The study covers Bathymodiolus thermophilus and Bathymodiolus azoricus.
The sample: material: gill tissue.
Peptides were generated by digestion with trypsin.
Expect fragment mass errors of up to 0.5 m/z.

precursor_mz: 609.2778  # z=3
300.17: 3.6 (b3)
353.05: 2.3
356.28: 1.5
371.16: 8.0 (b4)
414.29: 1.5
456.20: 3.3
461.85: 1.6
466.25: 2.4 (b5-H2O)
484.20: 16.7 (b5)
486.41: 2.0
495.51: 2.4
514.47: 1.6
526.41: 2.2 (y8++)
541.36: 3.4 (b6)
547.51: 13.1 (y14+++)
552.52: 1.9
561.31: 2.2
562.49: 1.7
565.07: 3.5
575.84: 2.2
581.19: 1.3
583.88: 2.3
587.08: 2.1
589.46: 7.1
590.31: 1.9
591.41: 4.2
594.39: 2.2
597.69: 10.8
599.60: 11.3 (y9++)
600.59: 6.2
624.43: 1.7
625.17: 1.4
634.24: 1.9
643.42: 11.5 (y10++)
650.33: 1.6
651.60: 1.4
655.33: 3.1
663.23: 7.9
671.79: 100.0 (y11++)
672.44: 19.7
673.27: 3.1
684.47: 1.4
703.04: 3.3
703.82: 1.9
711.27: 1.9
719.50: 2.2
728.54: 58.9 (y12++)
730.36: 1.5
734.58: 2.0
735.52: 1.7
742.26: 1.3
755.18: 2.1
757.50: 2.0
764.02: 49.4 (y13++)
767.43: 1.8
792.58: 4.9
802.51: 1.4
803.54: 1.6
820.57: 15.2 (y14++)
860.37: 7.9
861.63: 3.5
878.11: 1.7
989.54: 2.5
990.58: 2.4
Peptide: ADIAIGSFENHSDYMR
Confidence: very strong, 99%
Mods: none; Formula: C78H116N22O27S; Calculated mass: 1824.8101 Da; Neutral mass: 1824.812 Da; Order not fixed by the main ion series: A1-D2, E9-R16